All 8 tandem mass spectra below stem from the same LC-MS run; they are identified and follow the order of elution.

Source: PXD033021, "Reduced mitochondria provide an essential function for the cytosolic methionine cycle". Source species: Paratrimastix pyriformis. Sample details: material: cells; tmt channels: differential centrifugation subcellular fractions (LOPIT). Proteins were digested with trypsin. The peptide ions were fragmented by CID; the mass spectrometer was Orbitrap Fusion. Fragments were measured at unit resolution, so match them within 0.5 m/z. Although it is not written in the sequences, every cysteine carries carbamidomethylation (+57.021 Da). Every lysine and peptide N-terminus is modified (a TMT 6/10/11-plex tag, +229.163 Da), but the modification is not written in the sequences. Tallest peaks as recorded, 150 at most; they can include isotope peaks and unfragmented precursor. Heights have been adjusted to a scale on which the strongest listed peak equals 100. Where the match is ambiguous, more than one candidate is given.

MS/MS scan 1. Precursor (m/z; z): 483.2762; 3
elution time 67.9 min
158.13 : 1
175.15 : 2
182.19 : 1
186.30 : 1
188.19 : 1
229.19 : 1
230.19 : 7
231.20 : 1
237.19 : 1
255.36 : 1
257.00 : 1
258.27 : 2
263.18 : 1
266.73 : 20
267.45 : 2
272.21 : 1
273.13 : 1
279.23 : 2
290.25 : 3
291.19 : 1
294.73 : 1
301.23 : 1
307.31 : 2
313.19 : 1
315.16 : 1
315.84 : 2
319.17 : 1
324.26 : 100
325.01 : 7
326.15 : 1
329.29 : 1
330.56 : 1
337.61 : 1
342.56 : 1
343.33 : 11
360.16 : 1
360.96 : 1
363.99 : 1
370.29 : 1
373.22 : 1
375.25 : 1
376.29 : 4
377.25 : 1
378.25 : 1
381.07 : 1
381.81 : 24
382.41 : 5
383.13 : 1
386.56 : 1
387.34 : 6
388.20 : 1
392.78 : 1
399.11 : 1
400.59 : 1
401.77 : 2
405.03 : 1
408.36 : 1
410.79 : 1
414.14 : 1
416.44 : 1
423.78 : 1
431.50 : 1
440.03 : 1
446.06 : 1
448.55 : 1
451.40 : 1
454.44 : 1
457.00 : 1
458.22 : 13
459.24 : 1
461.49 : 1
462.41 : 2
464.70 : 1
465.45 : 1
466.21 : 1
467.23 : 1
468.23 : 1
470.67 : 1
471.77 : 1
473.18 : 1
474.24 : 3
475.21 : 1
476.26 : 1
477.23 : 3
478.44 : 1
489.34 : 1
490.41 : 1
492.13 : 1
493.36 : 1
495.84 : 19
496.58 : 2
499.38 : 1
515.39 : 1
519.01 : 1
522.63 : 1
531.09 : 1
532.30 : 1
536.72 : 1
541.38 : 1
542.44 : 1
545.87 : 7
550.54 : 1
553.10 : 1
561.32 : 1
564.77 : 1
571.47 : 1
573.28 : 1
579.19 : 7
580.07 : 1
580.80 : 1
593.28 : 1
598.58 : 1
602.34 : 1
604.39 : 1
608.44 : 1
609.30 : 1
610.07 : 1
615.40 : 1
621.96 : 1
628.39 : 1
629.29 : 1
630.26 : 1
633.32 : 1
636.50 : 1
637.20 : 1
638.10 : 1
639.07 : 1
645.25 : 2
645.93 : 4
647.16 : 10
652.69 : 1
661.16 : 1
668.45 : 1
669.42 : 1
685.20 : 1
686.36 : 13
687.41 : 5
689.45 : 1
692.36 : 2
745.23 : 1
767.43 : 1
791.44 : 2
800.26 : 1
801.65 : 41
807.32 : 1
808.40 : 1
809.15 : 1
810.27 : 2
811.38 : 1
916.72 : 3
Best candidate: LDIN(+0.98)DDRK (secure, 98%)
Protein match: 40S ribosomal protein S4 (PAPYR_1724, A0ABQ8UVP0); Stretches of unproven order: I3-N4
Ions assigned: y2^2+ 266.73; y3^2+ 324.26; b1 343.33; y1 376.29; y1 iso1 377.25; y4^2+ 381.81; b2 458.22; b2 iso1 459.24; y6^2+ 495.84; y3 647.16; b4 686.36; b4 iso1 687.41; b5 801.65

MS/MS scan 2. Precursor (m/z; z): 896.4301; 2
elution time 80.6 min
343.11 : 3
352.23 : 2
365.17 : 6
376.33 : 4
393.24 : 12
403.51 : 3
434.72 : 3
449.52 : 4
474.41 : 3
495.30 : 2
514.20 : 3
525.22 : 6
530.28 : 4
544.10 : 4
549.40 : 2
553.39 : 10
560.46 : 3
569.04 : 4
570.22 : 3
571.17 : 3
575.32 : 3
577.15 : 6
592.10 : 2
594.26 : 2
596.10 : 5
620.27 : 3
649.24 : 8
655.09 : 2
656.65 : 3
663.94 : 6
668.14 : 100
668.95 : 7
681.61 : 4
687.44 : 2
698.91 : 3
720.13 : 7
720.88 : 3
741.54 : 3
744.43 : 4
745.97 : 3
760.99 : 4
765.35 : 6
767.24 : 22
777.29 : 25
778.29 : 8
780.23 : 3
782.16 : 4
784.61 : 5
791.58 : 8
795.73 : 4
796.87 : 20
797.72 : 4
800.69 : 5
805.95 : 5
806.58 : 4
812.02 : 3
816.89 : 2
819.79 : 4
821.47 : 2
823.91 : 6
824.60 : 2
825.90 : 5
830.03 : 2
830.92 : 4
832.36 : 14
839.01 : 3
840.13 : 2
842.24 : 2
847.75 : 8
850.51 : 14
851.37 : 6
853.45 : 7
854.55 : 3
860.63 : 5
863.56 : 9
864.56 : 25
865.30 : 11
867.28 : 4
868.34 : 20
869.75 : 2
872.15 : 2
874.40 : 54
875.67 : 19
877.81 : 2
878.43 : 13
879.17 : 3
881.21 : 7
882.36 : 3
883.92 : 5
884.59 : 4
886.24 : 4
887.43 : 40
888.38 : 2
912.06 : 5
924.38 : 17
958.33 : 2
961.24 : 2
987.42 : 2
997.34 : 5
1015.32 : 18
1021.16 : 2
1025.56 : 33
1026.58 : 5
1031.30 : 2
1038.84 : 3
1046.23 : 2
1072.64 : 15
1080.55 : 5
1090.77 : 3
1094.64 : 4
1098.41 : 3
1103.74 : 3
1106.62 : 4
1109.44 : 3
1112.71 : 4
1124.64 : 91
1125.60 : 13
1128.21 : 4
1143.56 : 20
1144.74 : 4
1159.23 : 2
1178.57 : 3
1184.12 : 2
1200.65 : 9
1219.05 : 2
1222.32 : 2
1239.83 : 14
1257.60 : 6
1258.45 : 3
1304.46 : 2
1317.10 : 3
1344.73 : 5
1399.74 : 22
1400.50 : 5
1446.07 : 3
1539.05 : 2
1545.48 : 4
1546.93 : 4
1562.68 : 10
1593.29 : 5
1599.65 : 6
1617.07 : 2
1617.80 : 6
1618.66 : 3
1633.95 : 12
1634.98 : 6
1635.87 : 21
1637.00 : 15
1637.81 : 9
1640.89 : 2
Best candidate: YCDVTFGAGGSTTAR (secure, 99%)
Protein match: Methylenetetrahydrofolate reductase 1 (PAPYR_5097, A0ABQ8UQQ9); Stretches of unproven order: T12-A14
Ions assigned: a1 365.17; b1 393.24; a2 525.22; b2 553.39; y6-NH3 575.32; y7 649.24; b3 668.14; b3 iso1 668.95; b4 767.24; y9 777.29; y9 iso1 778.29; b5-H2O 850.51; b5-H2O iso1 851.37; b5 868.34; prec-H2O^2+ 887.43; y10 924.38; b6 1015.32; y11 1025.56; y11 iso1 1026.58; b7 1072.64; y12-H2O 1106.62; y12 1124.64; b8 1143.56; b8 iso1 1144.74; b9 1200.65; y13 1239.83; b10 1257.60; b10 iso1 1258.45; b11 1344.73; y14 1399.74; b14-H2O 1599.65; b14 1617.80; b14 iso1 1618.66

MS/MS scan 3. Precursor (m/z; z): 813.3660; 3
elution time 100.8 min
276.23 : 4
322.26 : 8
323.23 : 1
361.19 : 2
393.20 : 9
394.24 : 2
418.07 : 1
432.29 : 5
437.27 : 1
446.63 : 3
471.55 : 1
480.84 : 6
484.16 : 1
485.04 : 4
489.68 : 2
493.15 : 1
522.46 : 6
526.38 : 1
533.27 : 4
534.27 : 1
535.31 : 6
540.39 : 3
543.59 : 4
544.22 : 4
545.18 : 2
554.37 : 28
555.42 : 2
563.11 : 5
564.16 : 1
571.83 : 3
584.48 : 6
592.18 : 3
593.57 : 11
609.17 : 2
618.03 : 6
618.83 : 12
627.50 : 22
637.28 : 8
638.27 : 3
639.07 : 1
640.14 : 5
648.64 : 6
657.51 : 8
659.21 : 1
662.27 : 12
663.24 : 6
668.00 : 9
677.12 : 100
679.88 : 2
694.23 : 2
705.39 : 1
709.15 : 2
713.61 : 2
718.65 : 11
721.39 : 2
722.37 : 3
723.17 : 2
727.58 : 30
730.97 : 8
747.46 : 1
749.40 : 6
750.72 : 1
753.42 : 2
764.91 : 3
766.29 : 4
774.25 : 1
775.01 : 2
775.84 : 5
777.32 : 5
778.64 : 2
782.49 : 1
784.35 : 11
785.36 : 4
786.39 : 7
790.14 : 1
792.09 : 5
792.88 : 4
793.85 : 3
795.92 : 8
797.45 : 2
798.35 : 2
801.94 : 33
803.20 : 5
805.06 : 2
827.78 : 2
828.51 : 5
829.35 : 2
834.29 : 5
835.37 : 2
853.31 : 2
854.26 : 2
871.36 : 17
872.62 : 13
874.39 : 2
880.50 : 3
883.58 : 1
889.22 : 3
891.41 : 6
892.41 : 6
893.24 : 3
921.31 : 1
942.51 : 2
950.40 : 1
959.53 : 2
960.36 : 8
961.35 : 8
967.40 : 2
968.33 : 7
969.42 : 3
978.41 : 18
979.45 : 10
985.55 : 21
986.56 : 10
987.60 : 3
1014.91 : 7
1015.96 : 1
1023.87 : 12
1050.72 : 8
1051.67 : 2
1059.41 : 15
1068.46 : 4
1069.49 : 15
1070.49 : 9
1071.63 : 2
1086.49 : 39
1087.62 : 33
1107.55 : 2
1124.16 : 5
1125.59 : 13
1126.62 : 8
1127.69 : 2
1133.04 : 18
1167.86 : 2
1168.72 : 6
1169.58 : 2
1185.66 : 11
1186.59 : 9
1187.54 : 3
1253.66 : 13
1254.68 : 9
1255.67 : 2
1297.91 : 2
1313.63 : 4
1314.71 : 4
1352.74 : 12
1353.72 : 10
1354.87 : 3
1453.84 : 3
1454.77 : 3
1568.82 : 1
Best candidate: MATEN(+0.98)GGSFQVTNSM(+15.99)DEAFR (secure, 98%)
Protein match: ornithine carbamoyltransferase (PAPYR_676, M4QW99); Stretches of unproven order: M1-A2, F19-R20
Ions assigned: y2 322.26; y3 393.20; y3 iso1 394.24; b2 432.29; y4 522.46; b3 533.27; b3 iso1 534.27; y10^2+ 593.57; b10^2+ 627.50; y5 637.28; y5 iso1 638.27; y11^2+ 657.51; b4 662.27; b4 iso1 663.24; b11-H2O^2+ 668.00; b11^2+ 677.12; b12-H2O^2+ 718.65; b12^2+ 727.58; y12^2+ 730.97; b5 777.32; y6 784.35; y6 iso1 785.36; b6 834.29; b6 iso1 835.37; y7 871.36; b7 891.41; b8-H2O 960.36; b8 978.41; b8 iso1 979.45; y8 985.55; y8 iso1 986.56; b17^2+ 1023.87; b18^2+ 1059.41; y9-H2O 1068.46; y9-NH3 1069.49; y9-NH3 iso1 1070.49; y9 1086.49; y9 iso1 1087.62; b9 1125.59; b9 iso1 1126.62; y10 1185.66; y10 iso1 1186.59; b10 1253.66; b10 iso1 1254.68; y11 1313.63; y11 iso1 1314.71; b11 1352.74; b11 iso1 1353.72; b12 1453.84; b12 iso1 1454.77

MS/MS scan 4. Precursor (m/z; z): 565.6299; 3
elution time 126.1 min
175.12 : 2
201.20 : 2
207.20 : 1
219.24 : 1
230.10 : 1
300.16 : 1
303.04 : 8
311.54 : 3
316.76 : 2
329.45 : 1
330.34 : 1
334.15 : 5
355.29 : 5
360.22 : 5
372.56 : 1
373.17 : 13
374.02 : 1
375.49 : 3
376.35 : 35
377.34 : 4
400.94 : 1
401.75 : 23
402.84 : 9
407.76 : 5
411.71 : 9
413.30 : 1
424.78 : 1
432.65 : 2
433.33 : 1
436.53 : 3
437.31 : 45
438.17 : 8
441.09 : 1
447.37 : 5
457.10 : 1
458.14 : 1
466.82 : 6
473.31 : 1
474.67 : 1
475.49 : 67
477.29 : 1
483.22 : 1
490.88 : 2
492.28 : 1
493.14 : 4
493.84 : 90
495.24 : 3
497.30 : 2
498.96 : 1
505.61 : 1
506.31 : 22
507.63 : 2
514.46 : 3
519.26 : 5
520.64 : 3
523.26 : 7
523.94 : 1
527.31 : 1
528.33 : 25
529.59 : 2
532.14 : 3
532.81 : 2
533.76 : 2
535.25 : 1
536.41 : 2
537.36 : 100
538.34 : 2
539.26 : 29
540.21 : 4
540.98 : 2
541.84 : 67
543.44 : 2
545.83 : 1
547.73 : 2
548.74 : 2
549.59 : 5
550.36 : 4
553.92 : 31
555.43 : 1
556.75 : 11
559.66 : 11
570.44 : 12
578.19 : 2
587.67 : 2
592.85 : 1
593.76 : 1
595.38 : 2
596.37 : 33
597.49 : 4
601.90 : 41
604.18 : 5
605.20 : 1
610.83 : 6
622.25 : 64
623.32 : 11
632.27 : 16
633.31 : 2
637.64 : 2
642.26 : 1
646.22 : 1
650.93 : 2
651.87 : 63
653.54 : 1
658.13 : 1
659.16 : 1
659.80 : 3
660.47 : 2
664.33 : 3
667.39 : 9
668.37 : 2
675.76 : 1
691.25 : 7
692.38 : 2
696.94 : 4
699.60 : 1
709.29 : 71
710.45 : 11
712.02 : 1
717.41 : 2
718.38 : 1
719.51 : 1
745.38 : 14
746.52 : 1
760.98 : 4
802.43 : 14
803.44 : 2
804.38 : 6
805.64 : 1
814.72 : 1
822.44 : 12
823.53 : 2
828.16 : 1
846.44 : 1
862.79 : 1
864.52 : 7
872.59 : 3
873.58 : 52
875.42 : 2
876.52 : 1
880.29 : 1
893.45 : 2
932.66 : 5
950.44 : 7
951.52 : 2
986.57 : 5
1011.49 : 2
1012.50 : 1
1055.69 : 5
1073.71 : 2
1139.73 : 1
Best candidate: ECILGALSFN(+0.98)GQR (secure, 98%)
Protein match: Succinate-semialdehyde dehydrogenase, mitochondrial (PAPYR_4398, A0ABQ8UMG2); Stretches of unproven order: E1-C2
Ions assigned: y6^2+ 355.29; y3 360.22; b4^2+ 373.17; b5^2+ 401.75; y7^2+ 411.71; b6^2+ 437.31; y8^2+ 447.37; y9^2+ 475.49; b7^2+ 493.84; b2 519.26; b8-H2O^2+ 528.33; b8^2+ 537.36; prec-H2O^3+ 559.66; b9-H2O^2+ 601.90; b9^2+ 610.83; y5 622.25; y5 iso1 623.32; b3 632.27; b3 iso1 633.31; y6-H2O 691.25; y6-H2O iso1 692.38; b11^2+ 696.94; y6 709.29; y6 iso1 710.45; b4 745.38; b4 iso1 746.52; b12^2+ 760.98; b5 802.43; b5 iso1 803.44; y7-H2O 804.38; y7 822.44; y7 iso1 823.53; b6 873.58; y8-H2O 875.42; y8-H2O iso1 876.52; y9 950.44; y9 iso1 951.52; b7 986.57

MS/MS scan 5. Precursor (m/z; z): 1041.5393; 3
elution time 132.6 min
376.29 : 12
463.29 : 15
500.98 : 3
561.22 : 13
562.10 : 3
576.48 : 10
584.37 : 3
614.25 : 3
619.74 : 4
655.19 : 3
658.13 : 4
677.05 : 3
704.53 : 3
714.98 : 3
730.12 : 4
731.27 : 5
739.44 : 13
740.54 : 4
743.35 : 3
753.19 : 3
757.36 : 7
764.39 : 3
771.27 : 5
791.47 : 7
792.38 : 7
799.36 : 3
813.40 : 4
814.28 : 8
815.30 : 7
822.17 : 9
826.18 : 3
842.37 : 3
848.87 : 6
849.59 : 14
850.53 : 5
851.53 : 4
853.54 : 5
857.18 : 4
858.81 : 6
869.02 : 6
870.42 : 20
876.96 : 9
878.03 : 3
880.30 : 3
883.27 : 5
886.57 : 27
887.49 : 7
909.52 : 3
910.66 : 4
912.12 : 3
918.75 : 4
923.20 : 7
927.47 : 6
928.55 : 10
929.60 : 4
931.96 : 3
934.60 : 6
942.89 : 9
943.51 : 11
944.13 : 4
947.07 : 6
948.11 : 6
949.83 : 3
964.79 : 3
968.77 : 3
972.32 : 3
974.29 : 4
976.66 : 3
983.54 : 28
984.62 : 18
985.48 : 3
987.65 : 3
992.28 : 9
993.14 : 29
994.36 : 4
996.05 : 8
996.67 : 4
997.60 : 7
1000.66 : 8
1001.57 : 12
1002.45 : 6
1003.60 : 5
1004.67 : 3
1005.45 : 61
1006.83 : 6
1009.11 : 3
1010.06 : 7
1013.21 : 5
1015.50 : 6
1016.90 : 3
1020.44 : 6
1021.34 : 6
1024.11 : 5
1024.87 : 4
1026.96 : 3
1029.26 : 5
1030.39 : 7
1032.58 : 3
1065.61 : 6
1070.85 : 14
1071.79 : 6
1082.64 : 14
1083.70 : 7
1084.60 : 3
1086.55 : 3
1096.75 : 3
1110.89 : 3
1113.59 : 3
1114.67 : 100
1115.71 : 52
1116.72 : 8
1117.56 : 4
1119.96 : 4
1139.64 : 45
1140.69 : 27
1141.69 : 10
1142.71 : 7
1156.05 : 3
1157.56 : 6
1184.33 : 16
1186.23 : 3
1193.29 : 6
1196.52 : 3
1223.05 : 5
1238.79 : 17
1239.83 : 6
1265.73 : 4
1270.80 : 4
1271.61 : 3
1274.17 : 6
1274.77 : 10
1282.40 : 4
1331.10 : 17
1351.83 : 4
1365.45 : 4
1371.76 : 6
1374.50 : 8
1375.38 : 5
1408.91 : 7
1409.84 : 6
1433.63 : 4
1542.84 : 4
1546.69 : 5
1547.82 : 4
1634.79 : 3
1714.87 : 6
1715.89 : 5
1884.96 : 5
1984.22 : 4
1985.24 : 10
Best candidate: TTEPVEDIPCGNTAGLVGVDQ(+0.98)YISK (probable, 95%)
Stretches of unproven order: T1-E3, P4-V5, E6-D7, P9-C10, G11-N12, D20-Q21
Ions assigned: y1 376.29; y2 463.29; b3 561.22; b3 iso1 562.10; y3 576.48; y4 739.44; b5 757.36; b13^2+ 822.17; y15^2+ 876.96; b6 or b15^2+ 886.57; b16^2+ 942.89; y6 983.54; y6 iso1 984.62; b17^2+ 992.28; y17-H2O^2+ 996.05; b7 1001.57; b7 iso1 1002.45; y17^2+ 1005.45; y7-NH3 1065.61; b19^2+ 1070.85; y7 1082.64; y7 iso1 1083.70; b8 1114.67; b8 iso1 1115.71; y8 1139.64; y8 iso1 1140.69; y9 1238.79; y9 iso1 1239.83; b23^2+ 1331.10; y10 1351.83; b10 1371.76; b24^2+ 1374.50; y11 1408.91; y11 iso1 1409.84; b12 1542.84; b14 1714.87; b14 iso1 1715.89; b16 1884.96

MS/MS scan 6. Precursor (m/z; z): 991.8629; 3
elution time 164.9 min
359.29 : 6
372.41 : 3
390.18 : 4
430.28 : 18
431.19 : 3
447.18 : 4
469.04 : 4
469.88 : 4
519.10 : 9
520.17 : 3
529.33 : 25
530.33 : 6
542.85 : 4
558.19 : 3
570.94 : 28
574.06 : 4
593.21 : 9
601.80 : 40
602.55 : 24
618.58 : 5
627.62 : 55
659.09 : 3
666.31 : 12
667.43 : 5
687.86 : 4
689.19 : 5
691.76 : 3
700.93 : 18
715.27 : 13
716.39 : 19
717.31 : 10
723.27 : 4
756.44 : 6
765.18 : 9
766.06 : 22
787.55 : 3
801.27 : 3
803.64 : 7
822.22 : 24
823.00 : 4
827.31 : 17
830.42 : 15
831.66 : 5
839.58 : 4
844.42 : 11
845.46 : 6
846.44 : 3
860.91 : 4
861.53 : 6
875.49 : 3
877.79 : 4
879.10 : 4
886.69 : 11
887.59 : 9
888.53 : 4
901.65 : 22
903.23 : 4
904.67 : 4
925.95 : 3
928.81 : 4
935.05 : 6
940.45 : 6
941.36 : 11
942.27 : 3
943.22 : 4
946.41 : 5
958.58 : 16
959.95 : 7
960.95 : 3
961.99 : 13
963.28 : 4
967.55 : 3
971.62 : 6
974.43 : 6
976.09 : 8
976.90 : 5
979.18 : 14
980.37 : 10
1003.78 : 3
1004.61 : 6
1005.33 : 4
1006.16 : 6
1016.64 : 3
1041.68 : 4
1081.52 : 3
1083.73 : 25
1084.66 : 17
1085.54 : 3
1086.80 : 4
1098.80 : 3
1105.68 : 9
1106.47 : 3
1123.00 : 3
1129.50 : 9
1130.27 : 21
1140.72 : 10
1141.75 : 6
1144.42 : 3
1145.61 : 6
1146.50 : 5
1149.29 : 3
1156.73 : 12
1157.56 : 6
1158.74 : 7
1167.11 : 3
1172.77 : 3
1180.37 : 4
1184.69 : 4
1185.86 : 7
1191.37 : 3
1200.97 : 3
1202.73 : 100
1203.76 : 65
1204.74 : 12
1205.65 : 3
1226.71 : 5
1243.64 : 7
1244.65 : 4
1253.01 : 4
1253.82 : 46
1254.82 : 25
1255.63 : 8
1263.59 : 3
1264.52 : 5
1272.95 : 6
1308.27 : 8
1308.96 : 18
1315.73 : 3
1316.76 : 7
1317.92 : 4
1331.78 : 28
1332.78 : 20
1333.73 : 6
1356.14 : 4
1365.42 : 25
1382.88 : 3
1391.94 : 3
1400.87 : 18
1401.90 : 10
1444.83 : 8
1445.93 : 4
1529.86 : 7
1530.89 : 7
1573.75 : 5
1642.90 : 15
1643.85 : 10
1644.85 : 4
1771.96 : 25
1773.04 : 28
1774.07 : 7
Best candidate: TVVWN(+0.98)GPVGIFEIEPFNQGTQAIAR (secure, 98%)
Protein match: Phosphoglycerate kinase (PGK, A0SNX2); Stretches of unproven order: T1-V3, G6-V8, G19-A22, I23-R25
Ions assigned: y3 359.29; y4 or b2 430.28; b3 529.33; b3 iso1 530.33; y11^2+ 601.80; b10^2+ 627.62; y12^2+ 666.31; y7 716.39; y7 iso1 717.31; y14^2+ 787.55; b13^2+ 822.22; b5 830.42; y8 844.42; y8 iso1 845.46; b14^2+ 886.69; y9 958.58; b8 1083.73; b8 iso1 1084.66; y10 1105.68; b18^2+ 1129.50; y21^2+ 1130.27; b9 1140.72; b9 iso1 1141.75; y11-H2O 1184.69; y11 1202.73; y11 iso1 1203.76; b10 1253.82; b10 iso1 1254.82; b22^2+ 1308.27; y12 1331.78; y12 iso1 1332.78; b11 1400.87; b11 iso1 1401.90; y13 1444.83; y13 iso1 1445.93; b12 1529.86; b12 iso1 1530.89; y14 1573.75; b13 1642.90; b13 iso1 1643.85; b14 1771.96; b14 iso1 1773.04

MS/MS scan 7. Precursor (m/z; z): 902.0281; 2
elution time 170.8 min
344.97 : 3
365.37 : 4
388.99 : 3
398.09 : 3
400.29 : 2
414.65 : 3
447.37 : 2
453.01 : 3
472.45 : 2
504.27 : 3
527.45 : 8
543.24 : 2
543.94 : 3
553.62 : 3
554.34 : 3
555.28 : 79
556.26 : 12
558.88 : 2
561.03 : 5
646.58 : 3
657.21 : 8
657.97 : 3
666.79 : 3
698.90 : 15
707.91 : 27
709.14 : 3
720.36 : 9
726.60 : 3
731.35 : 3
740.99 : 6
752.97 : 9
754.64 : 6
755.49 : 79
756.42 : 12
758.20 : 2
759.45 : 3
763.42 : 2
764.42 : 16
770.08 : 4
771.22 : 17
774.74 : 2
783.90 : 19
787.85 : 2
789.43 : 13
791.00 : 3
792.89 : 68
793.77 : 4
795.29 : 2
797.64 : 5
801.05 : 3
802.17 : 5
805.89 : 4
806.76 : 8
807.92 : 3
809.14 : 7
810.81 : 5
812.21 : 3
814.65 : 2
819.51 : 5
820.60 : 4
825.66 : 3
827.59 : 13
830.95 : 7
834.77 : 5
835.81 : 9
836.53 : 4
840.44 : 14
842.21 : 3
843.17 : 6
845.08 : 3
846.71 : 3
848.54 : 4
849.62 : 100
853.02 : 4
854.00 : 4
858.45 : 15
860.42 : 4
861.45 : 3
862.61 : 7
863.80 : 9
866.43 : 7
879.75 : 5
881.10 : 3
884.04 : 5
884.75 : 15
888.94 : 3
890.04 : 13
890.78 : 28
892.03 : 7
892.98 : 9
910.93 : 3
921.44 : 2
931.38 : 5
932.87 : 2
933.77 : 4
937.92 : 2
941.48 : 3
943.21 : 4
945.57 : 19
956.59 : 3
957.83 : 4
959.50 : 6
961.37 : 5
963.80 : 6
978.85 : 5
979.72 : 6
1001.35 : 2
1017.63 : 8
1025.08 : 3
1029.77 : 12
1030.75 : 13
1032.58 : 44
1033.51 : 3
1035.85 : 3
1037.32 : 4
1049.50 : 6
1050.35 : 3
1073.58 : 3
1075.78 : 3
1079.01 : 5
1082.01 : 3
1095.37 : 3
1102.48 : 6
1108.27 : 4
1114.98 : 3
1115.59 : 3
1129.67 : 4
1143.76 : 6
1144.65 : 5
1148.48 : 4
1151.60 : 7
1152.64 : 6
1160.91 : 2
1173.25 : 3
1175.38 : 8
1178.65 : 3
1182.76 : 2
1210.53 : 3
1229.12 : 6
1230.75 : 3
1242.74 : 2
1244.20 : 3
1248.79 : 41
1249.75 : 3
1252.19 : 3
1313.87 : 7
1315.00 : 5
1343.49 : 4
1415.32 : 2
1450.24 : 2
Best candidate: DPLPPPVSPLATIGLS (secure, 99%)
Protein match: Uncharacterized protein (PAPYR_2234, A0ABQ8URQ0); Stretches of unproven order: D1-L3, P5-V7, A11-S16
Ions assigned: a3 527.45; y6-H2O 543.24; b3 555.28; b3 iso1 556.26; y9-H2O 840.44; y9 858.45; prec-H2O^2+ 892.98; b7 945.57; b8 1032.58; b8 iso1 1033.51; b9 1129.67; y12 1151.60; y12 iso1 1152.64; b10 1242.74; y13 1248.79; y13 iso1 1249.75

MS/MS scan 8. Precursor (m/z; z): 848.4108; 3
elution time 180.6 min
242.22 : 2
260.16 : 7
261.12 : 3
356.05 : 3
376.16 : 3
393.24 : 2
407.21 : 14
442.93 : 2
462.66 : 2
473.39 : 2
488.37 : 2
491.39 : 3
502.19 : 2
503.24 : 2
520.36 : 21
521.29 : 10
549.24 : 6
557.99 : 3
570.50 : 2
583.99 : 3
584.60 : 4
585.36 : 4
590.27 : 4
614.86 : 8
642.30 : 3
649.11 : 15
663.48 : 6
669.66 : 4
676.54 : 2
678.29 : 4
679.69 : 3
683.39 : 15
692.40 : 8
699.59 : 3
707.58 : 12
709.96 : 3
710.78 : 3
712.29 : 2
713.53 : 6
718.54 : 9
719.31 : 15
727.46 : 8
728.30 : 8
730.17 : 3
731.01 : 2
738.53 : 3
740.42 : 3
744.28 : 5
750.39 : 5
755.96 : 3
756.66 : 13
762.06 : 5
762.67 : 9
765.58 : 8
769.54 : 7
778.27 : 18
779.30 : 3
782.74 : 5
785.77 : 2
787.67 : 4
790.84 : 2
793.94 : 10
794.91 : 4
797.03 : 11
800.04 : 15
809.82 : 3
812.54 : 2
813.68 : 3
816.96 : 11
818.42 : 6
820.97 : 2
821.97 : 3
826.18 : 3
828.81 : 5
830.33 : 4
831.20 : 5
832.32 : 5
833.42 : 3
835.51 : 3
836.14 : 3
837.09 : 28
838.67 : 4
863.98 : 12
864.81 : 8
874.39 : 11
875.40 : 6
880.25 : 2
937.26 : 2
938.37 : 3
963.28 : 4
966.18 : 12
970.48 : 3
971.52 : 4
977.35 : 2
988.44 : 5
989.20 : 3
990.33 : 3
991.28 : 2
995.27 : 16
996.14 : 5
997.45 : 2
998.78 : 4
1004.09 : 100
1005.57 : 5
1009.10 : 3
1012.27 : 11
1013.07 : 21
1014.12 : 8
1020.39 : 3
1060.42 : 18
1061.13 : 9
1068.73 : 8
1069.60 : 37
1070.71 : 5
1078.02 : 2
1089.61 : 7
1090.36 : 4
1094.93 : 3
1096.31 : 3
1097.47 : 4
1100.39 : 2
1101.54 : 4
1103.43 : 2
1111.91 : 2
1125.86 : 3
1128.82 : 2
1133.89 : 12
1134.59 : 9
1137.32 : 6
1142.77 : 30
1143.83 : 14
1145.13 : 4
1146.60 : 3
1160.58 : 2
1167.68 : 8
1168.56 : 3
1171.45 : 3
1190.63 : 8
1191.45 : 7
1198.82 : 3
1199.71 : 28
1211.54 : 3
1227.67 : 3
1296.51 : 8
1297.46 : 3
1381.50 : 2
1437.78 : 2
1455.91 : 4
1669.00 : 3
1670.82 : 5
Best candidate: YPWCEMAESATNGPTVLFLQ (probable, 90%)
Protein match: Beta-alanine synthase (PAPYR_7641, A0ABQ8UCJ0); Stretches of unproven order: P2-E8, P14-V16, L19-Q20
Ions assigned: y2 260.16; b1 393.24; y3 407.21; y4 520.36; b9^2+ 692.40; b10^2+ 728.30; b11^2+ 778.27; b13^2+ 863.98; y8 874.39; y8 iso1 875.40; y9 988.44; b16^2+ 1012.27; y10 1089.61; b18^2+ 1142.77; y11 1160.58; b8 1296.51; b8 iso1 1297.46